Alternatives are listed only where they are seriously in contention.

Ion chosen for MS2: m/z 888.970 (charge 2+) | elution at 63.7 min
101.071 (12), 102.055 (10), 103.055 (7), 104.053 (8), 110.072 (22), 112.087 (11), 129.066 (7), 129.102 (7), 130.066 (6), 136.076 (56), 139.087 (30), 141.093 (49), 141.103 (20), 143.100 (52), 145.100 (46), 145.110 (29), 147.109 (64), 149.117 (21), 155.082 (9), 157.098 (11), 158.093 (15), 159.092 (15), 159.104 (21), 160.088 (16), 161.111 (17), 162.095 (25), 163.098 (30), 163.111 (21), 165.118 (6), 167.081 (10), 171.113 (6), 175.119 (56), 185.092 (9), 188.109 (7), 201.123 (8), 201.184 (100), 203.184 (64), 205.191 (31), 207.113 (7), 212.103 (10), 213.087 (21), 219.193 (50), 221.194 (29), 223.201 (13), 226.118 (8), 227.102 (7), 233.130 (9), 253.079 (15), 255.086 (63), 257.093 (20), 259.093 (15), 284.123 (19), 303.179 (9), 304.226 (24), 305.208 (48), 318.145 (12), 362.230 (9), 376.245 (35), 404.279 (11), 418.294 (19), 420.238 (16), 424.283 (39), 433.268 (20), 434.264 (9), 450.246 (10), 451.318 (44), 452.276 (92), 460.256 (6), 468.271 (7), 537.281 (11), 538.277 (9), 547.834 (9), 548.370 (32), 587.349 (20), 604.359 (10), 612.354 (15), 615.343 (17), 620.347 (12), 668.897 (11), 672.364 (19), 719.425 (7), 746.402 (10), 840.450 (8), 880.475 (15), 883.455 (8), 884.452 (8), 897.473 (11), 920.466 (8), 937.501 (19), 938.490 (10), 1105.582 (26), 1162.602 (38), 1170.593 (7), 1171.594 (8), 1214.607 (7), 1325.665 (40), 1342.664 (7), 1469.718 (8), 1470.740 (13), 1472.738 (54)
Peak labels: imm R-NH3 at 112.087 | imm Y at 136.076 | y1-NH3 at 158.093 | y1 at 175.119 | internal GPA at 226.118 | y3 at 303.179 | internal YGP at 318.145 | a1 at 424.283 | y4 at 450.246 | b1 at 452.276 | a2 at 587.349 | b2 at 615.343 | y6 at 620.347 | b3 at 672.364 | b5 at 840.450 | y8 at 880.475 | b6 at 897.473 | y9-NH3 at 920.466 | y9 at 937.501 | y11 at 1105.582 | y12 at 1162.602 | b9 at 1214.607 | y13 at 1325.665
Putative peptide: (+304.21)-FYGPAGPYGIFAGR
Conf.: firm, 99%
Backbone bonds with an ion: 10 of 13
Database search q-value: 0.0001
From protein: Membrane-associated progesterone receptor component 2 (PGRMC2, O15173)
Residues: 136-149
Stretches of unproven order: P4-A5, P7-Y8, A12-G13

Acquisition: Sample species: Homo sapiens. Sample conditions: material: uterosacral ligament connective tissue. The protein sample was treated with trypsin for digestion. Instrument | Q Exactive.